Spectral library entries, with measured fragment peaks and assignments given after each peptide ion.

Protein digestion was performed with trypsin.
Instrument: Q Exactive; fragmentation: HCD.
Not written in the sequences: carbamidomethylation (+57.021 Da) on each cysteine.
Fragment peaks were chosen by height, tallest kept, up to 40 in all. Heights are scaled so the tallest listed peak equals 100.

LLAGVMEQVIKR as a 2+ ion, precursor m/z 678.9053
104.053(8) = Imm-M
110.071(16)
120.081(47)
129.102(24)
136.075(16)
147.112(8)
175.119(41) = y1
183.113(7)
199.107(8)
199.180(100) = a2
200.139(8) = int(QV-CO)
227.102(14)
227.175(64) = b2
228.134(17) = int(QV)
242.149(14) = int(LAG)
272.171(16)
303.214(11) = y2
313.222(8)
320.123(9)
341.218(17) = int(QVI)
355.234(9) = b4
385.254(8)
416.297(8) = y3
426.306(7)
452.257(9) = y7(2+)
484.323(9)
515.366(9) = y4
519.800(8)
530.302(13) = y9(2+)
565.820(24) = y10(2+)
583.391(8)
643.423(14) = y5
711.450(11)
772.466(23) = y6
812.497(16)
903.507(46) = y7
1002.576(9) = y8
1038.592(12)
1059.596(29) = y9
1130.634(53) = y10
Chance of being right: 99%

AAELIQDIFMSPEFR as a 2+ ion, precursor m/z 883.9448
129.102(7)
136.076(9)
143.081(48) = b2
158.092(7) = y1-NH3
175.119(20) = y1
197.128(9)
199.180(8)
201.087(10) = int(AE)
201.123(7)
211.144(7)
215.139(8) = int(EL-CO)
227.102(6) = int(PE)
242.150(10) = int(IQ)
243.134(16) = int(EL)
244.092(11) = int(QD)
272.124(100) = b3
314.171(14) = int(AEL)
322.187(26) = y2
340.186(11)
357.177(14) = int(IQD)
357.212(18) = a4
385.207(60) = b4
470.261(6) = int(LIQD)
470.297(6) = a5
498.292(12) = b5
531.255(12) = y4-NH3
548.282(30) = y4
635.314(40) = y5
766.353(27) = y6
913.422(56) = y7
1026.505(30) = y8
1141.533(35) = y9
1175.663(8)
1251.581(7) = y10-H2O
1252.572(17) = y10-NH3
1269.592(51) = y10
1270.595(55) = y10 isotope
1382.676(22) = y11
1383.680(26) = y11 isotope
1472.826(7)
Chance of being right: 99%

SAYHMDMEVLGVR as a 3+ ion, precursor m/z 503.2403
104.053(18) = Imm-M
110.071(30) = Imm-H
116.071(6)
120.081(15)
129.102(23) = int(GV-CO)
130.086(6)
131.081(26) = a2
136.076(12) = Imm-Y
147.113(7)
157.097(7) = int(GV)
158.092(15) = y1-NH3
159.076(12) = b2
175.119(46) = y1
185.165(10)
217.133(7)
222.650(7) = y4(2+)
257.160(6) = y2-NH3
273.134(6) = int(YH-CO)
274.187(7) = y2
296.171(9)
301.129(14) = int(YH)
313.113(6)
314.182(14) = y3-NH3
331.208(100) = y3
380.657(11)
384.132(9) = int(HMD)
427.266(9) = y4-NH3
431.203(8) = a4
444.292(99) = y4
459.199(15) = b4
543.361(44) = y5
547.196(9) = int(YHMD)
590.239(9) = b5
644.217(7)
672.403(11) = y6
705.265(43) = b6
836.305(19) = b7
965.348(30) = b8
1049.510(6) = y9
1064.417(6) = b9
Chance of being right: 99%